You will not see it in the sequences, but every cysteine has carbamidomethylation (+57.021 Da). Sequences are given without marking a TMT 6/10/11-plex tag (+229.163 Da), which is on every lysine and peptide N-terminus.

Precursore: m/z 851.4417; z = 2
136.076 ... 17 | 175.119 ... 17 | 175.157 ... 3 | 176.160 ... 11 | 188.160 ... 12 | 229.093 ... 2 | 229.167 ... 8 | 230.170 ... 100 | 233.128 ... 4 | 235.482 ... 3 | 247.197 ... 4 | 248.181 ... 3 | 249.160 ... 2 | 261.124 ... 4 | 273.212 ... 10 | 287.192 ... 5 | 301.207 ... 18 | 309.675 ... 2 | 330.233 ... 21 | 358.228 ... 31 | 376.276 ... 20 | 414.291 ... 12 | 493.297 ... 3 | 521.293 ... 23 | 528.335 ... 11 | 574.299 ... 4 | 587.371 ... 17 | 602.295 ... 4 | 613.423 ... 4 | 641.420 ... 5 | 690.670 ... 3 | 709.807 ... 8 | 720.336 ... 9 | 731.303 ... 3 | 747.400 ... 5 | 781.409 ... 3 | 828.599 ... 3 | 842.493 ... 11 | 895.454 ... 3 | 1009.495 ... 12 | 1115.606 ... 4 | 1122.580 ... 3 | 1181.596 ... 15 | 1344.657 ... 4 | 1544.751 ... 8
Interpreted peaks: 136.076 is imm Y, 175.119 is y1, 230.170 is tag ion, 330.233 is a1, 358.228 is b1, 493.297 is a2, 521.293 is b2, 602.295 is int PYNNL, 781.409 is b4, 895.454 is b5, 1009.495 is b6, 1122.580 is b7, 1181.596 is y9, 1344.657 is y10
Best match: QYPYNNLYLER - 99%
Modified residues: only the fixed ones
Elemental formula: C76[13C]4H117N18[15N]O22
Calculated mass: 1700.8725 Da
Error: -2.2 ppm
Source protein: NADH dehydrogenase [ubiquinone] 1 beta subcomplex subunit 8, mitochondrial (Ndufb8, Q9D6J5)
Location: 160-170

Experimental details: The sample is from Mus musculus. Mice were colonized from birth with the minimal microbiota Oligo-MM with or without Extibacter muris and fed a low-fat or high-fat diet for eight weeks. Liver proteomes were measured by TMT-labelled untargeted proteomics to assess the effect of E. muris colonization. The sample: material: liver. The enzyme used for digestion was trypsin. Spectrometer: Q Exactive HF.